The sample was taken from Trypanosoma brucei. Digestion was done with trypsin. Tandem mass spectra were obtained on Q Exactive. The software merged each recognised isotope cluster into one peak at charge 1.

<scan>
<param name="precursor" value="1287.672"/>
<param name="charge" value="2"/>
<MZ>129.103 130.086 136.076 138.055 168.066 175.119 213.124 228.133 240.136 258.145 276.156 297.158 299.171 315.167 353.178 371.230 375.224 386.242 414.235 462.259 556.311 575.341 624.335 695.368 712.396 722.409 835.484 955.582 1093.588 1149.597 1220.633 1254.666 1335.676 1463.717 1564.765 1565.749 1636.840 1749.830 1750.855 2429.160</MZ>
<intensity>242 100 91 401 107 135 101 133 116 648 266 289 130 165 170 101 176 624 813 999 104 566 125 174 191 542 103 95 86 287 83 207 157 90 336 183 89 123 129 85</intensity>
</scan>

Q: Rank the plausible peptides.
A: GVTGVINALNATQDAGEQLFLSVEK
Match probability: 0.99

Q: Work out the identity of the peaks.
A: y4 (462.259), b5 (414.235), b3 (258.145), a5 (386.242), y5 (575.341), y6 (722.409), y14 (1564.765), b4-H2O (297.158), y10 (1149.597), y2 (276.156), a2 (129.103), b8 (712.396), y3 (375.224), b8-NH3 (695.368), b4 (315.167), y12 (1335.676), int IN (228.133), int INA (299.171), b7-NH3 (624.335), b3-H2O (240.136), y7 (835.484), int TGVI (371.230), y1-NH3 (130.086), y13 (1463.717), b12-H2O (1093.588), y11 (1220.633)

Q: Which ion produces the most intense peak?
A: The m/z 462.259 peak is y4, meaning the last 4 residues (SVEK), charge 1+.

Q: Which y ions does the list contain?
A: y2, y3, y4, y5, y6, y7, y10, y11, y12, y13 and y14.

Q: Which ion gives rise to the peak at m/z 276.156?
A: The m/z 276.156 peak is y2, meaning the last 2 residues (EK), charge 1+.

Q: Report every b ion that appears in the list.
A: b3, b4, b5 and b8.